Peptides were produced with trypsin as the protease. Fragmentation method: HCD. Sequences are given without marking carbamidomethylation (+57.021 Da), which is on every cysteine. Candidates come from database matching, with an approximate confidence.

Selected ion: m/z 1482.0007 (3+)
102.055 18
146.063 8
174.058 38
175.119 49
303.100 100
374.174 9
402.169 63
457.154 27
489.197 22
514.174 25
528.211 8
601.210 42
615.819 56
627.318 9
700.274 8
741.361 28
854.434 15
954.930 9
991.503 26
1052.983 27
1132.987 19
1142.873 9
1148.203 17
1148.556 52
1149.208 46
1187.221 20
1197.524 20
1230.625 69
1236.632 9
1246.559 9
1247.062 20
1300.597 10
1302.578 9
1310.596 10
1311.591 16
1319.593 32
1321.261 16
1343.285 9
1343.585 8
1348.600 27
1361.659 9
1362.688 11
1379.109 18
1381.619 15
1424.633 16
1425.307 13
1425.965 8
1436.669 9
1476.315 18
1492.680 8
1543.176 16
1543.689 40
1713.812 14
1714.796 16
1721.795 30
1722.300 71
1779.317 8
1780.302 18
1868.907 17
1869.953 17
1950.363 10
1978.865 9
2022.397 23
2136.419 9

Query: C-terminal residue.
The residue is arginine (R).

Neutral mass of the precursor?
Using (m/z − 1.00728) × 3, the mass is 4442.980 Da.

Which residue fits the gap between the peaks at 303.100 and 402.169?
gap=99.069; residue=valine (V); residue mass=99.068

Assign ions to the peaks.
y1 at 175.119 | y5 at 627.318 | y6 at 741.361 | y7 at 854.434 | y8 at 991.503 | y11 at 1230.625 | y11²⁺ at 615.819 | y12 at 1361.659 | y13 at 1492.680 | y16²⁺ at 954.930 | y18²⁺ at 1052.983 | y19²⁺ at 1132.987 | y21²⁺ at 1246.559 | y22²⁺ at 1310.596 | y23²⁺ at 1379.109 | y29²⁺ at 1721.795 | y30²⁺ at 1779.317 | b1 at 174.058 | b2 at 303.100 | b3 at 402.169 | b4 at 489.197 | b23²⁺ at 1348.600 | b5-H2O at 528.211 | a1 at 146.063 | a3 at 374.174 | precursor-NH3³⁺ at 1476.315 | PEDD internal at 457.154 | imm(E) at 102.055 | y21²⁺ isotope at 1247.062 | y29²⁺ isotope at 1722.300

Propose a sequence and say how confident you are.
(ac)-MEVSGPEDDPFLSQLHQVQCPVCQQMMPAAHINSHLDR
Probability correct: 0.99

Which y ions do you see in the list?
y1, y5, y6, y7, y8, y11, y12, y13, y16, y18, y19, y21, y22, y23, y29 and y30.

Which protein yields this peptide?
ATPase WRNIP1 (WRNIP1, Q96S55), residues 1 to 38.

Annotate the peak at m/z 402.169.
The signal at m/z 402.169 corresponds to b3, namely the first 3 residues (MEV), charge 1+.